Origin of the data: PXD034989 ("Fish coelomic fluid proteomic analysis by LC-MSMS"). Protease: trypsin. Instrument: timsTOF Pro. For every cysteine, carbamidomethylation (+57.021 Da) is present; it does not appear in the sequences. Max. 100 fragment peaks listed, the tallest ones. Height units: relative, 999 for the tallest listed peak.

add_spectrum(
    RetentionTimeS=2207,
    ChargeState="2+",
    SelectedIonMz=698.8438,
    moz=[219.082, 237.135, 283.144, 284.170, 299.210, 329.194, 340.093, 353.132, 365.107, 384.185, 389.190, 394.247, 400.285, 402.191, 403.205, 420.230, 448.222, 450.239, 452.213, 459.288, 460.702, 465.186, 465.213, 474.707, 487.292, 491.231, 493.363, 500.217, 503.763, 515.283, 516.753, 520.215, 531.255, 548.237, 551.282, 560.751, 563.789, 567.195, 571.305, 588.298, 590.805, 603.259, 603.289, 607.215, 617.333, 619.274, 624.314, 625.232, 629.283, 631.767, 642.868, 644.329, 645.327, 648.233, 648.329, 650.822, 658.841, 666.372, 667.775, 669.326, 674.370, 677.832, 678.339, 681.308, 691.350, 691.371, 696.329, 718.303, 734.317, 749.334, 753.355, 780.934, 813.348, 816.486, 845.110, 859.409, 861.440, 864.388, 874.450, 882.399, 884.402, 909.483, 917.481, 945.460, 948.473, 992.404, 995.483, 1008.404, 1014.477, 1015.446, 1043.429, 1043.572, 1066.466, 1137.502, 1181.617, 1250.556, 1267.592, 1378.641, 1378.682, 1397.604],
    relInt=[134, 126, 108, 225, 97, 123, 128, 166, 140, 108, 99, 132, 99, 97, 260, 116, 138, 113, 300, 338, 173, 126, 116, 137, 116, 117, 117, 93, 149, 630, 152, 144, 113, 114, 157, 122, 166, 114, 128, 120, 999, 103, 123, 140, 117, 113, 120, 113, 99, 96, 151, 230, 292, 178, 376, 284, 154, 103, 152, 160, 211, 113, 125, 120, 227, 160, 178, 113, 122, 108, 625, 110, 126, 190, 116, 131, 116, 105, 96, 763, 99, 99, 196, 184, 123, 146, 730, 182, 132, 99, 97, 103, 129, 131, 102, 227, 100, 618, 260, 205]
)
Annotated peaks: y4 at 452.213; y6 +PF at 696.329; y7 +G at 753.355; y8 +E at 882.399; y9 +L at 995.483; y11^2 +GK at 590.805; y12^2 +D at 648.329; b4 at 402.191; b5 +L at 515.283; b6 +E at 644.329; b9 +GPF at 945.460; b10^2 +S at 516.753; b12 +MS at 1250.556; y6-18 at 678.339; y8-18 at 864.388; b4-18 at 384.185; b10-18 at 1014.477
Candidate sequences:
* TDGKLEGPFSMSK (very strong, 99%)
PTMs: none | Monoisotopic mass: 1395.6704 Da | Precursor error: +1.9 ppm | Intensity explained: 33% | Bonds covered: 9 of 12 | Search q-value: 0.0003 | Order taken from the database: G3-K4, P8-F9, M11-S12